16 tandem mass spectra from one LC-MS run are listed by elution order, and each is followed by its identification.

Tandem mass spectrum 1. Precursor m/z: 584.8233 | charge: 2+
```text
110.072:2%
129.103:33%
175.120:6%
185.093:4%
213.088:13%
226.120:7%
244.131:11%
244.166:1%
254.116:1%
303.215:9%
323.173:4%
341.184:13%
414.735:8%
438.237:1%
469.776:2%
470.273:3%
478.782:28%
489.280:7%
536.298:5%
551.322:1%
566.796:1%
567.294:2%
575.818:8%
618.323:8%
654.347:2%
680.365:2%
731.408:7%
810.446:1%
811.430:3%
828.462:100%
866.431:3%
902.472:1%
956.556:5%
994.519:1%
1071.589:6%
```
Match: PDKPIEGEKR
P(correct): 99%
Modifications: none
Residues the ladder does not order: G7-E8
Peak labels: 175.120 = y1; 303.215 = y2; 489.280 = y4; 618.323 = y5; 731.408 = y6; 828.462 = y7; 414.735 = y7^2+; 956.556 = y8; 478.782 = y8^2+; 1071.589 = y9; 536.298 = y9^2+; 213.088 = b2; 341.184 = b3; 438.237 = b4; 551.322 = b5; 680.365 = b6; 866.431 = b8; 994.519 = b9; 810.446 = y7-H2O; 811.430 = y7-NH3; 469.776 = y8-H2O^2+; 470.273 = y8-NH3^2+; 323.173 = b3-H2O; 185.093 = a2; 575.818 = prec-H2O^2+; 244.131 = int DK; 654.347 = int PIEGEK

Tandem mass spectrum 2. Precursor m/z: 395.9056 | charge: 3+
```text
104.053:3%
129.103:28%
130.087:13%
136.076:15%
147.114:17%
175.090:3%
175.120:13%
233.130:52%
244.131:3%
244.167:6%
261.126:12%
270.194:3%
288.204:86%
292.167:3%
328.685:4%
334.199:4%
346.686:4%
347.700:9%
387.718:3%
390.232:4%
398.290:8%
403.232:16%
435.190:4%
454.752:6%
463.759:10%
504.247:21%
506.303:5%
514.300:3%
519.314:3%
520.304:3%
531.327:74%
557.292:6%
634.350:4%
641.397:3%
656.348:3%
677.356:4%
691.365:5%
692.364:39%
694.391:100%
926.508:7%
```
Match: RLKPGDTTGIK
P(correct): 99%
Modifications: none
Residues the ladder does not order: R1-L2, T7-G9
Peak labels: 147.114 = y1; 519.314 = y5; 634.350 = y6; 691.365 = y7; 270.194 = b2; 398.290 = b3; 334.199 = b6^2+; 926.508 = b9; 463.759 = b9^2+; 520.304 = b10^2+; 129.103 = y1-H2O; 130.087 = y1-NH3; 506.303 = y10-H2O^2+; 454.752 = b9-H2O^2+; 390.232 = prec-NH3^3+

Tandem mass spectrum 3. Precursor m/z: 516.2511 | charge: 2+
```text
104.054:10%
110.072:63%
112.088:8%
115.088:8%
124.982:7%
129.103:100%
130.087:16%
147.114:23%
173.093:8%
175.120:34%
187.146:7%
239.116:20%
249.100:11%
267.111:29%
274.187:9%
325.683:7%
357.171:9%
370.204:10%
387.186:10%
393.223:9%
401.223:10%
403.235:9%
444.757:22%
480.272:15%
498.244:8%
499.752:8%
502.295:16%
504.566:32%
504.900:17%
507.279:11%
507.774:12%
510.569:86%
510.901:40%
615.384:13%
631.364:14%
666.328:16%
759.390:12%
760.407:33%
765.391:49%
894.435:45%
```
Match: HEVQESFR
P(correct): 95%
Modifications: none
Residues the ladder does not order: Q4-F7
Peak labels: 175.120 = y1; 666.328 = y5; 765.391 = y6; 894.435 = y7; 267.111 = b2; 249.100 = b2-H2O; 239.116 = a2; 110.072 = Imm-H; 112.088 = Imm-R-NH3

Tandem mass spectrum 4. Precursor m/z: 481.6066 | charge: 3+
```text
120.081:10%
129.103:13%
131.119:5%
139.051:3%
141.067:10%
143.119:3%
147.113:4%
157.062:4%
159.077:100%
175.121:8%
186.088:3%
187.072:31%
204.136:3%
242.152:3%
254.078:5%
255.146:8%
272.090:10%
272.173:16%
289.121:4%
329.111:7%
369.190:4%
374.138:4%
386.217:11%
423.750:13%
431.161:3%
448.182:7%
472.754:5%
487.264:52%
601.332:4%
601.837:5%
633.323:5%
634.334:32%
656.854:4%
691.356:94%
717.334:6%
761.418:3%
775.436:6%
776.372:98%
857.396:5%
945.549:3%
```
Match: IQANAGIATKAEAGK
P(correct): 90%
Modifications: none
Residues the ladder does not order: I1-Q2, A3-A5, G6-I7, A8-A13
Peak labels: 147.113 = y1; 204.136 = y2; 775.436 = y8; 945.549 = y10; 601.332 = y13^2+; 242.152 = b2; 129.103 = y1-H2O; 656.854 = y14-NH3^2+; 601.837 = y13^2+ 13C

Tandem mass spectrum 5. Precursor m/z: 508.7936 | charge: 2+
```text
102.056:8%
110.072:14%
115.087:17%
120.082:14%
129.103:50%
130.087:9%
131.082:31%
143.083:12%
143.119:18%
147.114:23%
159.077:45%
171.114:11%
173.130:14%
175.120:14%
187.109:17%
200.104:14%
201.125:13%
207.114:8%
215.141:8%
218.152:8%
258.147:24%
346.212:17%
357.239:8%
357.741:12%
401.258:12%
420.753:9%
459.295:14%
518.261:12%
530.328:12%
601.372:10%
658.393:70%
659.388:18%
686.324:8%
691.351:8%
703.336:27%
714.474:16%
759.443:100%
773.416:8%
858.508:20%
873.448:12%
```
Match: SAVTGAALGAAK
P(correct): 99%
Modifications: none
Residues the ladder does not order: S1-A2, G9-A10
Peak labels: 147.114 = y1; 218.152 = y2; 346.212 = y4; 459.295 = y5; 530.328 = y6; 601.372 = y7; 658.393 = y8; 759.443 = y9; 858.508 = y10; 159.077 = b2; 258.147 = b3; 129.103 = y1-H2O; 130.087 = y1-NH3; 201.125 = y2-NH3; 420.753 = y10-H2O^2+; 131.082 = a2; 115.087 = int AA-CO; 143.083 = int AA; 143.119 = int AV-CO; 171.114 = int AV; 200.104 = int GAA

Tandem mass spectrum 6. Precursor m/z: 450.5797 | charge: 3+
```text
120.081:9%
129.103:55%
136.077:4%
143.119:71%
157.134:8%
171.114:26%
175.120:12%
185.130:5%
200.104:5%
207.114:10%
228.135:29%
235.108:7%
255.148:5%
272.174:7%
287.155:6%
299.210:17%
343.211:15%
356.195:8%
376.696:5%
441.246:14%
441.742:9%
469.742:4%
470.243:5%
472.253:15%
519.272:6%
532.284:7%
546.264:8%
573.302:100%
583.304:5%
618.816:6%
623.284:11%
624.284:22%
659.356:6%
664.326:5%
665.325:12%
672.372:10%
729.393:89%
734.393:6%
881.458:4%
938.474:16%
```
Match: IAGAVGFSTRENK
P(correct): 90%
Modifications: none
Residues the ladder does not order: G3-A4, S8-K13
Peak labels: 734.393 = y6; 881.458 = y7; 938.474 = y8; 469.742 = y8^2+; 519.272 = y9^2+; 583.304 = y11^2+; 618.816 = y12^2+; 185.130 = b2; 129.103 = y1-H2O; 472.253 = b10-NH3^2+; 157.134 = a2; 120.081 = Imm-F; 470.243 = y8^2+ 13C
Probable co-eluting peptide: GLGVTEAPR/2 at m/z 450.25, with 171.114 = b2; 175.120 = y1; 228.135 = b3; 272.174 = y2; 343.211 = y3; 573.302 = y5; 672.372 = y6; 729.393 = y7

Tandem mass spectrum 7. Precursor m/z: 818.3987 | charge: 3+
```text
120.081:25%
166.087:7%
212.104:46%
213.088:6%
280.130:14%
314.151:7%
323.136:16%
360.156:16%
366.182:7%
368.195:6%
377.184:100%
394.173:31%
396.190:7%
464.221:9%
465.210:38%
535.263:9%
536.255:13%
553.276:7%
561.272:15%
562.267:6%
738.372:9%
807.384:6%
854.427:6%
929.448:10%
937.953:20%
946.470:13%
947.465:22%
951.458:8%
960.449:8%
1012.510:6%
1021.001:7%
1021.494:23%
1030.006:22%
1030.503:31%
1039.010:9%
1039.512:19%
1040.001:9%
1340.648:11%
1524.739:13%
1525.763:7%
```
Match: QGPGAAAPDKAGKDQTPASGSPSPNF
P(correct): 90%
Modifications: none
Residues the ladder does not order: Q1-A7, P8-T16, P17-S21
Peak labels: 166.087 = y1; 280.130 = y2; 377.184 = y3; 464.221 = y4; 561.272 = y5; 960.449 = y10; 553.276 = b7; 1039.010 = b23^2+; 360.156 = y3-NH3; 323.136 = b4-NH3; 394.173 = b5-NH3; 465.210 = b6-NH3; 535.263 = b7-H2O; 536.255 = b7-NH3; 946.470 = b11-H2O; 947.465 = b11-NH3; 738.372 = b16-H2O^2+; 937.953 = b21-H2O^2+; 1030.006 = b23-H2O^2+; 1030.503 = b23-NH3^2+; 212.104 = int PN; 213.088 = int PD; 368.195 = int PGAAA; 396.190 = int PSPN; 120.081 = Imm-F; 1039.512 = b23^2+ 13C

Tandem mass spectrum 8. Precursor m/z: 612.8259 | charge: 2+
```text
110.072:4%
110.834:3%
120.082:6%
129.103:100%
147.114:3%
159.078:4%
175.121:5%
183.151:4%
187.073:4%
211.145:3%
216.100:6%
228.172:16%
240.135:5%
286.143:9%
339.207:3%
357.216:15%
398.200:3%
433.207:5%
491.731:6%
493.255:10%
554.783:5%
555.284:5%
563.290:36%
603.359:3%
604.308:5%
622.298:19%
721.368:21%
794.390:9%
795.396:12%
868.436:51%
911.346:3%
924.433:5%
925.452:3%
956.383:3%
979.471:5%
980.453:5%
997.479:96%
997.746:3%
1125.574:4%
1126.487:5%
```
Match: VKEFVENGFR
P(correct): 99%
Modifications: none
Residues the ladder does not order: N7-F9
Peak labels: 175.121 = y1; 493.255 = y4; 622.298 = y5; 721.368 = y6; 868.436 = y7; 997.479 = y8; 1125.574 = y9; 563.290 = y9^2+; 228.172 = b2; 357.216 = b3; 603.359 = b5; 979.471 = y8-H2O; 980.453 = y8-NH3; 554.783 = y9-NH3^2+; 211.145 = b2-NH3; 339.207 = b3-H2O; 604.308 = prec-NH3^2+; 120.082 = Imm-F; 555.284 = y9-NH3^2+ 13C

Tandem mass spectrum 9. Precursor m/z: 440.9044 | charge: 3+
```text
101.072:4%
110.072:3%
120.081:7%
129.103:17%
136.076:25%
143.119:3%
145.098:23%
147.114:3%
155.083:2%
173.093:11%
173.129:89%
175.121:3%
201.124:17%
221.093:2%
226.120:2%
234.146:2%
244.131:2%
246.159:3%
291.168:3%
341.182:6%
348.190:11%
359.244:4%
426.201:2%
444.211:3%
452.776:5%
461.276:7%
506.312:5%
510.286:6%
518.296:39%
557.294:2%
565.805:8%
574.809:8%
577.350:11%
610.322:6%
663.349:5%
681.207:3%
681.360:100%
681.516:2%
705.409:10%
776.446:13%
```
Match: TAEDKAQAFLAR
P(correct): 99%
Modifications: none
Residues the ladder does not order: none
Peak labels: 175.121 = y1; 246.159 = y2; 359.244 = y3; 506.312 = y4; 577.350 = y5; 705.409 = y6; 776.446 = y7; 452.776 = y8^2+; 510.286 = y9^2+; 574.809 = y10^2+; 610.322 = y11^2+; 173.093 = b2; 565.805 = y10-H2O^2+; 155.083 = b2-H2O; 145.098 = a2; 444.211 = int AEDK; 101.072 = Imm-Q; 120.081 = Imm-F

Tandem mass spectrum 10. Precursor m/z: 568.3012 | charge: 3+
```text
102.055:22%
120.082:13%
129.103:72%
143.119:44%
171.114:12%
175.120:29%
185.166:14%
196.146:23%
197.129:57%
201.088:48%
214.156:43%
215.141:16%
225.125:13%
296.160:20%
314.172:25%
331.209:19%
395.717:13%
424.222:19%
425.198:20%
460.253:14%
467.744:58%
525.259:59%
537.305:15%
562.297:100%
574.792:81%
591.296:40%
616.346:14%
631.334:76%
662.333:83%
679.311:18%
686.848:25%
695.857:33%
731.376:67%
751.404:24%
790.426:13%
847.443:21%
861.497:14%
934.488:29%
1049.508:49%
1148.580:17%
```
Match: QLAELVDSGKAMEGVR
P(correct): 99%
Modifications: none
Residues the ladder does not order: Q1-L2, G14-V15
Peak labels: 175.120 = y1; 331.209 = y3; 460.253 = y4; 591.296 = y5; 662.333 = y6; 790.426 = y7; 395.717 = y7^2+; 847.443 = y8; 934.488 = y9; 467.744 = y9^2+; 1049.508 = y10; 525.259 = y10^2+; 1148.580 = y11; 574.792 = y11^2+; 631.334 = y12^2+; 695.857 = y13^2+; 731.376 = y14^2+; 686.848 = b13^2+; 225.125 = b2-NH3; 296.160 = b3-NH3; 537.305 = b5-H2O; 751.404 = b7-H2O; 214.156 = a2; 562.297 = prec-H2O^3+; 201.088 = int AE; 314.172 = int LAE; 102.055 = Imm-E

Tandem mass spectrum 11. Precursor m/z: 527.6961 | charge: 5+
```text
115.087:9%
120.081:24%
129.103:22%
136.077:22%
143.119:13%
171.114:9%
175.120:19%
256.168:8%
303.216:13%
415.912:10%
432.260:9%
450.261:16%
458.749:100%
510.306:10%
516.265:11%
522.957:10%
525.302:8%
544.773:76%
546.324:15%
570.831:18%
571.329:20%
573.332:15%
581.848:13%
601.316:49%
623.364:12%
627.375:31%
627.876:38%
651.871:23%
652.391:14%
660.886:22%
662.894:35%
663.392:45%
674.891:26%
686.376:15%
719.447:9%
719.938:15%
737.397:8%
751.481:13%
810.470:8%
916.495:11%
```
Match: AGHKPLFLLGGATGLIGDPSGKDKER
P(correct): 90%
Modifications: none
Residues the ladder does not order: A1-G11, P19-D23, K24-E25
Peak labels: 175.120 = y1; 432.260 = y3; 916.495 = y8; 458.749 = y8^2+; 516.265 = y9^2+; 544.773 = y10^2+; 601.316 = y11^2+; 686.376 = y13^2+; 546.324 = b11^2+; 581.848 = b12^2+; 660.886 = b14^2+; 573.332 = b12-NH3^2+; 623.364 = b13-H2O^2+; 651.871 = b14-H2O^2+; 143.119 = int LG-CO; 171.114 = int LG; 120.081 = Imm-F

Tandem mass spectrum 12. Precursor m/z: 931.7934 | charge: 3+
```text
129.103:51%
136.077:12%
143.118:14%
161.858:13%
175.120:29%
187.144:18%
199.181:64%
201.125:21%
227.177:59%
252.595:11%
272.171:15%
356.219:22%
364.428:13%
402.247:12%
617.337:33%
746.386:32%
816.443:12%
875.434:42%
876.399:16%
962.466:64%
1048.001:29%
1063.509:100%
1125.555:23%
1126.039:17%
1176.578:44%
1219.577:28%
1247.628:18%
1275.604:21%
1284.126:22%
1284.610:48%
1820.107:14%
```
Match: ILESTGVDWTKNSDALTSEETNNIR
P(correct): 99%
Modifications: none
Residues the ladder does not order: S4-T5, G6-D14, T21-N22, N23-I24
Peak labels: 175.120 = y1; 402.247 = y3; 617.337 = y5; 746.386 = y6; 875.434 = y7; 962.466 = y8; 1063.509 = y9; 1176.578 = y10; 1247.628 = y11; 1125.555 = y20^2+; 1219.577 = y22^2+; 227.177 = b2; 356.219 = b3; 1275.604 = y23-NH3^2+; 199.181 = a2

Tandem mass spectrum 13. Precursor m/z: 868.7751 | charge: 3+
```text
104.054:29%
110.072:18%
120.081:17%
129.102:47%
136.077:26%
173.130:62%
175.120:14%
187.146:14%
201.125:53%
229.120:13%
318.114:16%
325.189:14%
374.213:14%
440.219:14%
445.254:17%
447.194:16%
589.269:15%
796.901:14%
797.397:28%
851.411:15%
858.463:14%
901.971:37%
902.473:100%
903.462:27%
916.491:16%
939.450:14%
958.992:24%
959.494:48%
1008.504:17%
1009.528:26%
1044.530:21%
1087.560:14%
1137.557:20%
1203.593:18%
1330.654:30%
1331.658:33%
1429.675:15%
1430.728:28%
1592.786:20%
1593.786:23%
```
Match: SLMDAAVNPIYVQDTAGHYIGVNR
P(correct): 90%
Modifications: none
Residues the ladder does not order: S1-L2, M3-D4, P9-I10, Y11-V12, Q13-D14, T15-G17, H18-I20, G21-N23
Peak labels: 175.120 = y1; 445.254 = y4; 858.463 = y7; 1087.560 = y10; 1330.654 = y12; 1592.786 = y14; 796.901 = y14^2+; 901.971 = y16^2+; 958.992 = y17^2+; 201.125 = b2; 447.194 = b4; 589.269 = b6; 173.130 = a2; 318.114 = int MDA; 325.189 = int NPI; 374.213 = int PIY; 104.054 = Imm-M; 110.072 = Imm-H; 136.077 = Imm-Y; 959.494 = y17^2+ 13C; 1331.658 = y12 13C; 1593.786 = y14 13C

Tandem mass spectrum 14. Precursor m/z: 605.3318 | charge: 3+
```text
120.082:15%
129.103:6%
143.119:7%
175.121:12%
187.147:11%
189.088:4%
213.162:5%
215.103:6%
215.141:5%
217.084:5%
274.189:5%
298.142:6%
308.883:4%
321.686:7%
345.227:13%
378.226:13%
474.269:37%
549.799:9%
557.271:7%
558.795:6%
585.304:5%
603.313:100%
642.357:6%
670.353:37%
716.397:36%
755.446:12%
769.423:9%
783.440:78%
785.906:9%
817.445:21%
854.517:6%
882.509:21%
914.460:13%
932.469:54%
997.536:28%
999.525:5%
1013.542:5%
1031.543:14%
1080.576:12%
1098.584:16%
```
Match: GIDRDLLVDTLEEAVR
P(correct): 99%
Modifications: none
Residues the ladder does not order: G1-D5
Peak labels: 175.121 = y1; 274.189 = y2; 345.227 = y3; 474.269 = y4; 603.313 = y5; 716.397 = y6; 817.445 = y7; 932.469 = y8; 1031.543 = y9; 557.271 = b5; 670.353 = b6; 783.440 = b7; 882.509 = b8; 997.536 = b9; 1098.584 = b10; 549.799 = b10^2+; 585.304 = y5-H2O; 914.460 = y8-H2O; 1080.576 = b10-H2O; 143.119 = a2; 642.357 = a6; 755.446 = a7; 854.517 = a8; 187.147 = int TL-CO; 189.088 = int DT-CO; 213.162 = int LV; 215.103 = int VD; 215.141 = int TL; 217.084 = int DT

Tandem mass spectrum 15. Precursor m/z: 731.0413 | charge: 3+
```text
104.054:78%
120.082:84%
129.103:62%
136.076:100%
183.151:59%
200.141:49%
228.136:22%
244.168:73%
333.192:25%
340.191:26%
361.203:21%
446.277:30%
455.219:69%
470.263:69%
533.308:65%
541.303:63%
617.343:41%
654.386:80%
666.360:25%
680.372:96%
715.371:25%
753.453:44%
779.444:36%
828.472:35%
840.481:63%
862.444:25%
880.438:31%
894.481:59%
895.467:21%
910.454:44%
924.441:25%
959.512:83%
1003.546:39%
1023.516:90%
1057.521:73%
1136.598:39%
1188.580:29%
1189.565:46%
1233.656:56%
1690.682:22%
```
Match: IPLDVEGADFMYSVIAPEPK
P(correct): 90%
Modifications: none
Residues the ladder does not order: I1-D9, P17-E18, P19-K20
Peak labels: 244.168 = y2; 470.263 = y4; 541.303 = y5; 654.386 = y6; 753.453 = y7; 840.481 = y8; 1003.546 = y9; 910.454 = b9; 1057.521 = b10; 1188.580 = b11; 129.103 = y1-H2O; 183.151 = a2; 104.054 = Imm-M; 120.082 = Imm-F; 136.076 = Imm-Y

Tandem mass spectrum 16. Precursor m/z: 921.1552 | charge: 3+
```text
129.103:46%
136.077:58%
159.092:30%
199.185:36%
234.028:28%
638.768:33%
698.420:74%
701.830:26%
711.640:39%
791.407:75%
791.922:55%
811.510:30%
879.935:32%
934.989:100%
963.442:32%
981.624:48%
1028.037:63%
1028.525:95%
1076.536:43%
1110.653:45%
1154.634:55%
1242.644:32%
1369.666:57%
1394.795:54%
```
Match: EDVGAKAEYIYEPSVEGLLAELLPR
P(correct): 90%
Modifications: none
Residues the ladder does not order: E1-Y9, Y11-V15, G17-L18, A20-R25
Peak labels: 698.420 = y6; 811.510 = y7; 981.624 = y9; 1110.653 = y10; 963.442 = b9; 1076.536 = b10; 136.077 = Imm-Y

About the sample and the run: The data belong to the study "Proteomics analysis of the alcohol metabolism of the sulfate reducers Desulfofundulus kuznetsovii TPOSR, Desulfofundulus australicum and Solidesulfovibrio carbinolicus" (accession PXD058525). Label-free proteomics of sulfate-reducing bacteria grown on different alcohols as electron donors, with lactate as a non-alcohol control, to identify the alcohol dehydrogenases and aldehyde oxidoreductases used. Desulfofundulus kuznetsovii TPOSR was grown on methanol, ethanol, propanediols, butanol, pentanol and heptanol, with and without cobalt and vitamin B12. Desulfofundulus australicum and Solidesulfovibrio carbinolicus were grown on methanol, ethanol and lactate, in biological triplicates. Proteolysis: trypsin. Data were collected with HCD fragmentation on Orbitrap Exploris 480.